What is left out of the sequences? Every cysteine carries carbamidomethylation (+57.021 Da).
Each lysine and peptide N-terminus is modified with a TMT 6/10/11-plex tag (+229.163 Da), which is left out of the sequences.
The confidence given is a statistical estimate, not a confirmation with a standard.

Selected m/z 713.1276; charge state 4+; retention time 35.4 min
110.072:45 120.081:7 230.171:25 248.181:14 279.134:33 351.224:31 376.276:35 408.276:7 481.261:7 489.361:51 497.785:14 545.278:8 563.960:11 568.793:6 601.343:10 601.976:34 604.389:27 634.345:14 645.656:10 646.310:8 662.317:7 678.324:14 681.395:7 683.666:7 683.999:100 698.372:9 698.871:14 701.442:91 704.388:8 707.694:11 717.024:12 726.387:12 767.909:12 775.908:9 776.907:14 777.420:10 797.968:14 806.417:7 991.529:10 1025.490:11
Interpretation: KYEDICPSTHNMDVPN[+0.9840]IK, probability 99%
Theoretical neutral mass: 2848.4708 Da
Matched intensity: 71%
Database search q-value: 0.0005
Interpreted peaks:
y1: 376.276
y2: 489.361
y3: 604.389
y4: 701.442
y4(2+): 351.224
b4(2+): 497.785
b6(2+): 634.345
b8(2+): 726.387
b9(2+): 776.907
b10(3+): 563.960
b11(3+): 601.976
b12(3+): 645.656
b13(2+): 1025.490
b13(3+): 683.999
b14(3+): 717.024
b9-H2O(2+): 767.909
Imm-H: 110.072
tag ion: 230.171

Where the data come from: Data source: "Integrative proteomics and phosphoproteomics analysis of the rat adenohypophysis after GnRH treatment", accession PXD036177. The specimen is from Rattus norvegicus. Sample details: material: adenohypophysis; multiplexed conditions: negative control and GnRH (gonadorelin) treated. The peptides come from proteins digested with trypsin. Setup: Q Exactive HF, HCD.